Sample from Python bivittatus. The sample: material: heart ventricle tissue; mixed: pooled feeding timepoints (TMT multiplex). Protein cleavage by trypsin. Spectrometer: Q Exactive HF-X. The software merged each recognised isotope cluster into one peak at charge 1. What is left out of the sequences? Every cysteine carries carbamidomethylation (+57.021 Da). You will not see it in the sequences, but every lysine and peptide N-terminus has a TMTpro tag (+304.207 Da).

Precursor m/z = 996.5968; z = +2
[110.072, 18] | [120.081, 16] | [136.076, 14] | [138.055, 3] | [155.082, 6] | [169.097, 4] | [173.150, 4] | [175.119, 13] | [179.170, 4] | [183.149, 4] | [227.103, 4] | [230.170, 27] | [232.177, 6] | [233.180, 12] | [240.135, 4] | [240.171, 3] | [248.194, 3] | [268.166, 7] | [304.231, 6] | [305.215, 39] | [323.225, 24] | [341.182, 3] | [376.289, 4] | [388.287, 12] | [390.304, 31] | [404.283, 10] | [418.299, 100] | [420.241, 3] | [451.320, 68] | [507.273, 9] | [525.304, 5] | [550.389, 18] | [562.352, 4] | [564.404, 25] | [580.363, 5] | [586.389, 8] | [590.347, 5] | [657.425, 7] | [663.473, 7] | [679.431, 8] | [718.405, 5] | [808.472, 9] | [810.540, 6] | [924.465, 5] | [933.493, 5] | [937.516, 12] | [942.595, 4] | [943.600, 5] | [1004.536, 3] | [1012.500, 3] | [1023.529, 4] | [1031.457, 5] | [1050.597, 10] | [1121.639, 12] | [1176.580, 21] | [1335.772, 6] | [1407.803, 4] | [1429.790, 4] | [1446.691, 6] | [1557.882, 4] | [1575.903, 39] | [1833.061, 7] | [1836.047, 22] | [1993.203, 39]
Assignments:
| m/z | ion |
|---|---|
| 451.320 | y_1 |
| 564.404 | y_2 |
| 679.431 | y_3 |
| 808.472 | y_4 |
| 937.516 | y_5 |
| 1050.597 | y_6 |
| 1121.639 | y_7 |
| 1335.772 | y_9 |
| 418.299 | b_1 |
| 586.389 | b_3 |
| 657.425 | b_4 |
| 942.595 | b_7 |
| 1557.882 | y_12-NH3 |
| 390.304 | a_1 |
| 240.135 | internal PAA |
| 341.182 | internal PAAT |
| 525.304 | internal PAATLA |
| 305.215 | whole tag |
Top hit: LPAATLALEEDLK
Certainty: 0.99
Next best: -
Calculated mass: 1991.1800 Da
Error: -0.5 ppm
Bonds covered: 10 of 12
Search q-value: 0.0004
Taxon: Python bivittatus
Precursor neutral mass: 1991.179 Da